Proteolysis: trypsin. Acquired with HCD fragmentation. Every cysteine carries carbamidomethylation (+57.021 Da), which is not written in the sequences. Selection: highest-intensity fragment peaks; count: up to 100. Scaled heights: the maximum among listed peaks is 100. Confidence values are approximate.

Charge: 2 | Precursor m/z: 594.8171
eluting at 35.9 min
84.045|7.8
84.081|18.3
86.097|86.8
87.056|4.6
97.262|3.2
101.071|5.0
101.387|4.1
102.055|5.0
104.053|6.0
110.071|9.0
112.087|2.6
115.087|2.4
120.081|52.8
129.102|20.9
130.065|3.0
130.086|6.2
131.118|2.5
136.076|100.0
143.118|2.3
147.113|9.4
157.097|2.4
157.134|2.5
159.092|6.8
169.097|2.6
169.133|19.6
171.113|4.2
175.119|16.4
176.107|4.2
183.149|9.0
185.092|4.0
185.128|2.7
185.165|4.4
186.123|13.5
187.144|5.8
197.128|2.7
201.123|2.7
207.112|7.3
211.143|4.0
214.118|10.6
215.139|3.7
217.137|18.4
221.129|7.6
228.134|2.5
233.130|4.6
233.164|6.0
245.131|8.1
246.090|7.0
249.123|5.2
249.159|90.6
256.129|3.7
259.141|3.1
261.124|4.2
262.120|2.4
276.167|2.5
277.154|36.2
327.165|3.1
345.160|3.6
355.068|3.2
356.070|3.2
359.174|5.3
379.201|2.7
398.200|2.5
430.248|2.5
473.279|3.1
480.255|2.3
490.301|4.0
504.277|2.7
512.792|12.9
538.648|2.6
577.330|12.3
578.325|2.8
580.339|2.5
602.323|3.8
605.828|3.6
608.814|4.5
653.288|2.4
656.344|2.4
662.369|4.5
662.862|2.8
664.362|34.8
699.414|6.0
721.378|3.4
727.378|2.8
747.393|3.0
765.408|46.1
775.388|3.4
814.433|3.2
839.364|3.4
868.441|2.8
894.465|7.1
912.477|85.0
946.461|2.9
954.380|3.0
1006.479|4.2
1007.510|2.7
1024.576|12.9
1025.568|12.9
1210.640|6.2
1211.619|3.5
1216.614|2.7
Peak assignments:
86.097  imm. L/I
112.087  imm. R-17
120.081  imm. F
136.076  imm. Y
175.119  y1
187.144  int TL-28
197.128  int TL-18
215.139  int TL
221.129  int FT-28
249.123  int FT
249.159  a2
259.141  b2-18
276.167  y2
277.154  b2
490.301  y4
504.277  y9-18^2
577.330  y5
664.362  y6
747.393  y7-18
765.408  y7
894.465  y8-18
912.477  y8
1025.568  y9
Assignment: YLFTSSTLTR
Match probability: 0.99
Could also be: none
Modifications: none; Elemental formula: C54H85N13O17; Theoretical neutral mass: 1187.6186 Da; Precursor error: +0.8 ppm; Bond coverage: 8 of 9; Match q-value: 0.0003; Observed mass: 1187.620 Da; Residues the ladder does not order: T7-L8